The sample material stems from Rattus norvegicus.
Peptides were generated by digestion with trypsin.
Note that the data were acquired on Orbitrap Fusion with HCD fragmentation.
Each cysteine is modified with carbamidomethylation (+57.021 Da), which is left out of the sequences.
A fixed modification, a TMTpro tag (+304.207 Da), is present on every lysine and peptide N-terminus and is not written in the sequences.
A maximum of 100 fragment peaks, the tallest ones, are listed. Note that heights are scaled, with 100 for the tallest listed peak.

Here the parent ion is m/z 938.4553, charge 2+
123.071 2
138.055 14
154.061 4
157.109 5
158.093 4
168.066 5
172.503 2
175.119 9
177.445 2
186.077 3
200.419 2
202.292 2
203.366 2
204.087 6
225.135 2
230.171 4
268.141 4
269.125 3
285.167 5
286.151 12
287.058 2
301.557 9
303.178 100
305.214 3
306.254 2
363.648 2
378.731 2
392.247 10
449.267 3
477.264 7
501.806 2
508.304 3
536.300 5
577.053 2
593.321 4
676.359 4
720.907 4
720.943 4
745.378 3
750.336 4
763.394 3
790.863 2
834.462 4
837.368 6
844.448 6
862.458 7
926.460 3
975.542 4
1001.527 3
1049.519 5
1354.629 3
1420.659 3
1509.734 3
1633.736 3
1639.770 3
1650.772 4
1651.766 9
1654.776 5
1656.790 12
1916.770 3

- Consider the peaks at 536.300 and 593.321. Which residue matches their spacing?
  Measured gap 57.021 versus residue mass 57.021: a match to glycine (G).

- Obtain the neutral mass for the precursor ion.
  Neutral mass: 1874.896 Da; formula: (m/z − 1.00728) × 2.

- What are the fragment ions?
  y1-H2O = 157.109 | y1-NH3 = 158.093 | y1 = 175.119 | y2-H2O = 285.167 | y2-NH3 = 286.151 | y2 = 303.178 | intact tag = 305.214 | b1 = 392.247 | b2 = 449.267 | a3 = 508.304 | b3 = 536.300 | b4 = 593.321 | b5-CH4SO = 676.359 | y7 = 750.336 | b6-CH4SO = 763.394 | y8 = 837.368 | b7-CH4SO = 862.458 | b7 = 926.460 | b8-CH4SO = 975.542 | y10 = 1049.519 | y15-CH4SO = 1420.659 | b14-CH4SO = 1509.734

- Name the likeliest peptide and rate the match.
  SGSGM(ox)SVISSSSADQR (confident)